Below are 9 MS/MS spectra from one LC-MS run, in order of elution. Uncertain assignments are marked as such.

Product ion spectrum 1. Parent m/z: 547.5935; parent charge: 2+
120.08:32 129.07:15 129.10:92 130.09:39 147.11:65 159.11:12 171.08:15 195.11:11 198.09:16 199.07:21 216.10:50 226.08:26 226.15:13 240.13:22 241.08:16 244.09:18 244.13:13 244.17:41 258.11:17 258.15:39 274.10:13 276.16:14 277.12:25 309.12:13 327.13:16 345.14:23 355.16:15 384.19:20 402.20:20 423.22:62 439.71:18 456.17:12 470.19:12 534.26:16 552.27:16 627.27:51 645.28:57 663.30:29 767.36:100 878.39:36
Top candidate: no peptide assigned

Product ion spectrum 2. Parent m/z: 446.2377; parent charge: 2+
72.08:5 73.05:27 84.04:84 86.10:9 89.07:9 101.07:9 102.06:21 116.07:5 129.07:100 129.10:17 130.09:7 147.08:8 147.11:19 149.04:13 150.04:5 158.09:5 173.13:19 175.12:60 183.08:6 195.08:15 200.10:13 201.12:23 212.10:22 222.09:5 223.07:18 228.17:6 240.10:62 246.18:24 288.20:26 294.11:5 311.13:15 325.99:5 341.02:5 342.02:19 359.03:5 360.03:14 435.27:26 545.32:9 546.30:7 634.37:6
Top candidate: EQAQFIR (0.80)
Fragment matches:
72.08 5 unassigned
73.05 27 unassigned
84.04 84 imm. E-H2O
86.10 9 imm. L/I
89.07 9 unassigned
101.07 9 imm. Q
102.06 21 a(1)
116.07 5 unassigned
129.07 100 unassigned
129.10 17 unassigned
130.09 7 unassigned
147.08 8 unassigned
147.11 19 unassigned
149.04 13 unassigned
150.04 5 unassigned
158.09 5 y(1)-NH3
173.13 19 unassigned
175.12 60 y(1)
183.08 6 unassigned
195.08 15 unassigned
200.10 13 unassigned
201.12 23 unassigned
212.10 22 unassigned
222.09 5 unassigned
223.07 18 unassigned
228.17 6 unassigned
240.10 62 b(2)-H2O
246.18 24 unassigned
288.20 26 y(2)
294.11 5 unassigned
311.13 15 b(3)-H2O
325.99 5 unassigned
341.02 5 unassigned
342.02 19 unassigned
359.03 5 unassigned
360.03 14 unassigned
435.27 26 y(3)
545.32 9 y(4)-H2O
546.30 7 y(4)-NH3
634.37 6 y(5)

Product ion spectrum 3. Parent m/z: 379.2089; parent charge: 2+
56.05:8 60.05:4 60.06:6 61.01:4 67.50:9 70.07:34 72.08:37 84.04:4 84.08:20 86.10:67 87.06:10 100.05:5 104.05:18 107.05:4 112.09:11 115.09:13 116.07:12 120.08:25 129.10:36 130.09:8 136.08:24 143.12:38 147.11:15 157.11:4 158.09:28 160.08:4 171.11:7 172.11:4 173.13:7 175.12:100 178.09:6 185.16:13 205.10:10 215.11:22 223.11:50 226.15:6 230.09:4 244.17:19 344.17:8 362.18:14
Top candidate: none found

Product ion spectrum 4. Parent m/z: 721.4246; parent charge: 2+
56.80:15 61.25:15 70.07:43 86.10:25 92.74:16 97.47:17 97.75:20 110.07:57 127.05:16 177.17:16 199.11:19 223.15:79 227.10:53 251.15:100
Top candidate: HLASFVIKRWGK (0.35)
Fragment matches:
56.80 15 unassigned
61.25 15 unassigned
70.07 43 unassigned
86.10 25 imm. L/I
92.74 16 unassigned
97.47 17 unassigned
97.75 20 unassigned
110.07 57 imm. H
127.05 16 unassigned
177.17 16 unassigned
199.11 19 unassigned
223.15 79 a(2)
227.10 53 unassigned
251.15 100 b(2)

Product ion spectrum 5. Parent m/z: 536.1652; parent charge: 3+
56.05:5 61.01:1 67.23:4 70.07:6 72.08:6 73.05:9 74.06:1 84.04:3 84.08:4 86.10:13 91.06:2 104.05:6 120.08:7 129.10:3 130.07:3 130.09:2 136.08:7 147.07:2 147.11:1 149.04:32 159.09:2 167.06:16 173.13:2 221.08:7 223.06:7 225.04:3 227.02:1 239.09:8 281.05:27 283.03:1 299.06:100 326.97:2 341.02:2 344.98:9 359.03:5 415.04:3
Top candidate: unknown

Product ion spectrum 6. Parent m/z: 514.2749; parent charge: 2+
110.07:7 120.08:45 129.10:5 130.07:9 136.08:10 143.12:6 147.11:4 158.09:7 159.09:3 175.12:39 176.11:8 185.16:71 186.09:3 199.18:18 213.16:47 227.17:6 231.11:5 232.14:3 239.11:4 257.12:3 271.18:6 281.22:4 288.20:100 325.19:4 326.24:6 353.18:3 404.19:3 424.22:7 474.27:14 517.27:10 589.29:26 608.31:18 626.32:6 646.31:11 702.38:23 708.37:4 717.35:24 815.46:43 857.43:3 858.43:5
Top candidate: no reliable match
Several fragments fit a peptide of similar m/z: VLLIDADLR (2+, m/z 514.31): y(1) = 175.12, b(2) = 213.16, y(2) = 288.20, b(3) = 326.24, y(4) = 474.27, y(5) = 589.29, y(6) = 702.38, y(7) = 815.46

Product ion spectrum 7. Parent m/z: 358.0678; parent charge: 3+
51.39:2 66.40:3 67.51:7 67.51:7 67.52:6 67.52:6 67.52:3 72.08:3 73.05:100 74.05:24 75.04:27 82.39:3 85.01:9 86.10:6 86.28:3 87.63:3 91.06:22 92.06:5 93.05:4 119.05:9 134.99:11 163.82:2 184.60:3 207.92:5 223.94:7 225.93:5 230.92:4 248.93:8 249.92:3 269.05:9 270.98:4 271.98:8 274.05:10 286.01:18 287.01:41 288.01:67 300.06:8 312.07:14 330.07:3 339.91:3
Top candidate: no reliable match

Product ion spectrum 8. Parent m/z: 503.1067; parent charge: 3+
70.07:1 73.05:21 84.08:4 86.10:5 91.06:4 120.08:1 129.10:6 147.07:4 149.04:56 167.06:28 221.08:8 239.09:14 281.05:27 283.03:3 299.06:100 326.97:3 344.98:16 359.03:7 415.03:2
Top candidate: no peptide assigned

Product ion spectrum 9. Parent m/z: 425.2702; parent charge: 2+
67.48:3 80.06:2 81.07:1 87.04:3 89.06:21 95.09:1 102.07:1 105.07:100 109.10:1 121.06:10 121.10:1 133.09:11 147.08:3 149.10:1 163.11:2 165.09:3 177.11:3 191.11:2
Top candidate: not identified

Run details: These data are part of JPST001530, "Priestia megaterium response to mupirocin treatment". Biological source: Priestia megaterium NBRC 15308 = ATCC 14581. The sample: strain: NBRC 15308 (ATCC 14581). Proteolytic enzyme: trypsin. Tandem mass spectra were obtained on Q Exactive.